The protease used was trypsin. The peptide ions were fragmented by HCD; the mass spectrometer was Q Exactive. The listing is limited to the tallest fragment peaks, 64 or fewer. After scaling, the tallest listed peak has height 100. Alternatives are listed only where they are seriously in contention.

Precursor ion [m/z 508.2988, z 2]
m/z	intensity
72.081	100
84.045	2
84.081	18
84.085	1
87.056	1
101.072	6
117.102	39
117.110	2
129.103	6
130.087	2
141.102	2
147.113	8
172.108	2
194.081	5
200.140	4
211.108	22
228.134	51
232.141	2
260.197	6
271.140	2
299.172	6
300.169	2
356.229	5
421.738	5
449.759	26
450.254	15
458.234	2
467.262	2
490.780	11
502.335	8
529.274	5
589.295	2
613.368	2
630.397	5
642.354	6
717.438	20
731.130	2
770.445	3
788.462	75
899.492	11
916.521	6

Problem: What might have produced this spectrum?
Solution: VQASQK(+114.04)LK (99%)

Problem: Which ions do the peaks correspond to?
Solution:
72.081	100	imm(V)
84.045	2	imm(Q-NH3)
84.081	18	imm(K-NH3)
84.085	1	none
87.056	1	none
101.072	6	imm(Q)
117.102	39	none
117.110	2	none
129.103	6	y1-H2O
130.087	2	y1-NH3
141.102	2	none
147.113	8	y1
172.108	2	none
194.081	5	none
200.140	4	a2
211.108	22	b2-NH3
228.134	51	b2
232.141	2	none
260.197	6	y2
271.140	2	none
299.172	6	b3
300.169	2	none
356.229	5	internal K(+114.04)L
421.738	5	none
449.759	26	y7-H2O 2+
450.254	15	y7-NH3 2+
458.234	2	internal SQK(+114.04)
467.262	2	none
490.780	11	none
502.335	8	y3
529.274	5	internal ASQK(+114.04)
589.295	2	none
613.368	2	y4-NH3
630.397	5	y4
642.354	6	none
717.438	20	y5
731.130	2	none
770.445	3	y6-H2O
788.462	75	y6
899.492	11	y7-NH3
916.521	6	y7

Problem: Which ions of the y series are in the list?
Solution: y1, y2, y3, y4, y5, y6 and y7.